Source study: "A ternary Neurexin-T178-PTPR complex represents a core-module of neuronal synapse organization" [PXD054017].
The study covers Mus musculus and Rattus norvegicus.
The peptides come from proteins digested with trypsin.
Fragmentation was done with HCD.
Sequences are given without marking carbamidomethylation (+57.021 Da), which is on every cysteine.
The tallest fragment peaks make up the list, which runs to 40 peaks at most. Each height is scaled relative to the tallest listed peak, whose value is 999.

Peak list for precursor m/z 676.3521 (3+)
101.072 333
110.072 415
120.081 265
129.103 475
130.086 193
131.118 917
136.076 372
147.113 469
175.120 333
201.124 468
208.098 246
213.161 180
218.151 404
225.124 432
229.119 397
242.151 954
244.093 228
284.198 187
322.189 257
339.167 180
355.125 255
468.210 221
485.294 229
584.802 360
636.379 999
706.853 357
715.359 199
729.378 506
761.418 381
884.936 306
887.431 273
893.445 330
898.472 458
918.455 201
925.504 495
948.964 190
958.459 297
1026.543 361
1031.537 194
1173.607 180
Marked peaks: 147.113 (y1) | 218.151 (y2) | 761.418 (y7) | 898.472 (y8) | 1026.543 (y9) | 1173.607 (y10) | 715.359 (y12²⁺) | 893.445 (y15²⁺) | 242.151 (b2) | 129.103 (y1-H2O) | 130.086 (y1-NH3) | 201.124 (y2-NH3) | 706.853 (y12-NH3²⁺) | 884.936 (y15-NH3²⁺) | 948.964 (y16-NH3²⁺) | 225.124 (b2-NH3) | 468.210 (b4-NH3) | 244.093 (int. EN) | 101.072 (imm(Q)) | 110.072 (imm(H)) | 120.081 (imm(F))
Candidate peptides:
1) LQENLQQFQHSTNQLAK: 0.99
Mods: none
Calculated mass: 2026.0232 Da
Mass error: +5.6 ppm
Intensity explained: 53%
Backbone bonds with an ion: 8 of 16
Species: Rattus norvegicus
Neutral mass: 2026.034 Da
Order taken from the database: L1-Q2, E3-L5, S11-L15